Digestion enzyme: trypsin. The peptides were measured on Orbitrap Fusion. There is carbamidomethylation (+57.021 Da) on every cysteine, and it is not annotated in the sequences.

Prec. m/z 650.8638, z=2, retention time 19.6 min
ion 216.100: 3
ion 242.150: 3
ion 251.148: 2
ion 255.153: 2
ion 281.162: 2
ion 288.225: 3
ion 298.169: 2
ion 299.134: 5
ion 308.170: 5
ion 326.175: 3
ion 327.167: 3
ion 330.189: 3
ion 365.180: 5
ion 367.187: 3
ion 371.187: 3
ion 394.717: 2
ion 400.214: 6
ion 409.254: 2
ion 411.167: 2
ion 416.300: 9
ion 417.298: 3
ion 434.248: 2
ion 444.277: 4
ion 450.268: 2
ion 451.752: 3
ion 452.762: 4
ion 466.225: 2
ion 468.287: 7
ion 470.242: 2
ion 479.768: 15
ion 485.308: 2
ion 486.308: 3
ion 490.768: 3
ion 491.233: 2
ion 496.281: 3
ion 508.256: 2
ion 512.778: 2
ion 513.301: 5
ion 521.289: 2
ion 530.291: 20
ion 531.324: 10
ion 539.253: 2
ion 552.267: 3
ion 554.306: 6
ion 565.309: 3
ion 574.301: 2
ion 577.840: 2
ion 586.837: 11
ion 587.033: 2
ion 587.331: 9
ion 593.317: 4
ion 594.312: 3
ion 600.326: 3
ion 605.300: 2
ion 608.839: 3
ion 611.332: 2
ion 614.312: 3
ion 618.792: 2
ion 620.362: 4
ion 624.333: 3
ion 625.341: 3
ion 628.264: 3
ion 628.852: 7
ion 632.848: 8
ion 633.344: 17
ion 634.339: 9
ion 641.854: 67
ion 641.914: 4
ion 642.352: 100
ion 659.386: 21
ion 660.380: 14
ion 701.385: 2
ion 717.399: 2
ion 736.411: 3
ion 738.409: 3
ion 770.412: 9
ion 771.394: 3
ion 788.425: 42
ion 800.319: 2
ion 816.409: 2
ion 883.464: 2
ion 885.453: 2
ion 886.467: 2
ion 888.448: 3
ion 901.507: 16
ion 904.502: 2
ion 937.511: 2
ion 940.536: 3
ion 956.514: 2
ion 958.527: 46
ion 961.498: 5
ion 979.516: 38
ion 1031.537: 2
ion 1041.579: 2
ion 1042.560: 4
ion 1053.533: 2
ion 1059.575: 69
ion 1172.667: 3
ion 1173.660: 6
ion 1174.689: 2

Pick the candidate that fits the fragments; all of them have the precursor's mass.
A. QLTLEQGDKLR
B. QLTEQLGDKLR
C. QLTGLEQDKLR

The answer is C.

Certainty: 0.99
Peak labels: 242.15 b2 | 326.18 b3-NH3 | 330.19 y5++ | 394.72 y6++ | 400.21 b4 | 416.30 y3 | 479.77 y8++ | 485.31 a5 | 496.28 b5-NH3 | 513.30 b5 | 521.29 y9-H2O++ | 530.29 y9++ | 531.32 y4 | 586.84 y10++ | 624.33 b6-H2O | 641.85 precursor-H2O++ | 642.35 b6 | 659.39 y5 | 770.41 b7 | 771.39 y6-NH3 | 788.43 y6 | 901.51 y7 | 958.53 y8 | 1041.58 y9-H2O | 1042.56 y9-NH3 | 1059.58 y9 | 1172.67 y10